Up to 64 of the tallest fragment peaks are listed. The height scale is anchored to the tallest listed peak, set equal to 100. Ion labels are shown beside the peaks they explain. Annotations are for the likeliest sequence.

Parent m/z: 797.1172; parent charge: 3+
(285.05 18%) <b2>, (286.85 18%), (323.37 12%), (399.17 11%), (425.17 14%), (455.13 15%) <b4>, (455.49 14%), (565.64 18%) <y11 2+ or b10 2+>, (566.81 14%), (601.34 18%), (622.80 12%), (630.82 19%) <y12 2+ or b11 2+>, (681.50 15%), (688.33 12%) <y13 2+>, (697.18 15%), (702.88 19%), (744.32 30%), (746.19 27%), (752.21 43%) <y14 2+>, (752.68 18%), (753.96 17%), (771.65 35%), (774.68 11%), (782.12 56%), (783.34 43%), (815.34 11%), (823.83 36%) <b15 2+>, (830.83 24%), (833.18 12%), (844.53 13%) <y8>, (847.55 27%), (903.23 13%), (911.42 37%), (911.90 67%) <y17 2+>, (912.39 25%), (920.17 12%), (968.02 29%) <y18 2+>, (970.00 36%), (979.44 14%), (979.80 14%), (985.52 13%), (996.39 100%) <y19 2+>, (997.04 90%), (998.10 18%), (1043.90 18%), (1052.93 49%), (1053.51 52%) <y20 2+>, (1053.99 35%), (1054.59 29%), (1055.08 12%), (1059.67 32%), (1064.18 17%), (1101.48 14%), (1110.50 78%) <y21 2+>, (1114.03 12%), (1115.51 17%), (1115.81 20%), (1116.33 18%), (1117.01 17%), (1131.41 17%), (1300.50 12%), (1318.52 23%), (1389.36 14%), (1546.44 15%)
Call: (cam)-INLGIGVYKDETGKTPVLTSVK
Match probability: 75%

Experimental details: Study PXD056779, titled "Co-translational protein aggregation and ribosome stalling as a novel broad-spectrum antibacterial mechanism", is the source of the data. Source species: Escherichia coli. Sample details: material: cells. Digestion was done with trypsin. The instrument in this experiment was LTQ Orbitrap Elite. Fragments were measured at unit resolution, so match them within 0.5 m/z.